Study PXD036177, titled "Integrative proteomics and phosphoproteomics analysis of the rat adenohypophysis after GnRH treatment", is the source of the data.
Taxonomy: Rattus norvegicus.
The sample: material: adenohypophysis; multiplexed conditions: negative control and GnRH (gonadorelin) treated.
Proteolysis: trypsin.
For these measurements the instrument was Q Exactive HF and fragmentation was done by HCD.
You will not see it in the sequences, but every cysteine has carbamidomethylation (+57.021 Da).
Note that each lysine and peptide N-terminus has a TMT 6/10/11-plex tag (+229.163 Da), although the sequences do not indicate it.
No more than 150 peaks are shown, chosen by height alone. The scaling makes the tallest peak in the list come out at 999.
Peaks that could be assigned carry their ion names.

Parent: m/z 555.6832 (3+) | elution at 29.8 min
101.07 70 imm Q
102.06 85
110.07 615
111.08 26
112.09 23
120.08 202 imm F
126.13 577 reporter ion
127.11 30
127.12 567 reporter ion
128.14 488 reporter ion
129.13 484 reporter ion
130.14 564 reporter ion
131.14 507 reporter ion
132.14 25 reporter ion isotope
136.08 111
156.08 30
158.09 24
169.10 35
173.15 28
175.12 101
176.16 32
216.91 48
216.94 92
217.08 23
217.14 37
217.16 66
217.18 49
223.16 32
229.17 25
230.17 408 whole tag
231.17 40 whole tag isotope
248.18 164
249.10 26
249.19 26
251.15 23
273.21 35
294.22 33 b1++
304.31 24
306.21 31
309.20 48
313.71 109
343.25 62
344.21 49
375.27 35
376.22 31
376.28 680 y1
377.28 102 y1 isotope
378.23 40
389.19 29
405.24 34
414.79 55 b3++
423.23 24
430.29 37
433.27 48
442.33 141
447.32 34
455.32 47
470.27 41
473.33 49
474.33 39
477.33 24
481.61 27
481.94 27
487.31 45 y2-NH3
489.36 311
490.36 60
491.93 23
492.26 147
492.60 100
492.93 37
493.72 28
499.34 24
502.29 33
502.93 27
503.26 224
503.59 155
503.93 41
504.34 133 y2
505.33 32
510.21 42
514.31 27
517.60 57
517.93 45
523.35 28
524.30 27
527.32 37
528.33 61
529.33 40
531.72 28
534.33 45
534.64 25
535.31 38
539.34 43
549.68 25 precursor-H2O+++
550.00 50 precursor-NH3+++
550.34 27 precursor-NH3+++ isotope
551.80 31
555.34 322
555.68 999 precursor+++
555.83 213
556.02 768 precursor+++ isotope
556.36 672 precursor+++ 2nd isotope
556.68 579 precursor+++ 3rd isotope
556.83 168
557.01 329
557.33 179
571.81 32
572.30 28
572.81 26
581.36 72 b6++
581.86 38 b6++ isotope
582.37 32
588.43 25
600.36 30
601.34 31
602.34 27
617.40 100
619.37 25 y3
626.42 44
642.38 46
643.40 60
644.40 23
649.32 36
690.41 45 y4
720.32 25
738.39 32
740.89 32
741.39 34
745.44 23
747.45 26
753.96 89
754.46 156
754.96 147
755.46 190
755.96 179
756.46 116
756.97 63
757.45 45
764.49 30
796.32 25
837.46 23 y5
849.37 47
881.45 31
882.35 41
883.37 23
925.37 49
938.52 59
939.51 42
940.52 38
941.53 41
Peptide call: KIQFADQK
Match confidence: 99%
Mods: only the fixed ones
Mass error: +2.9 ppm
Source protein: Adenosylhomocysteinase-like 2 (Ahcyl2, A0A8I6ABA9)
Residues: 160-167
Measured neutral mass: 1664.028 Da
Order not shown by the fragments: I2-Q3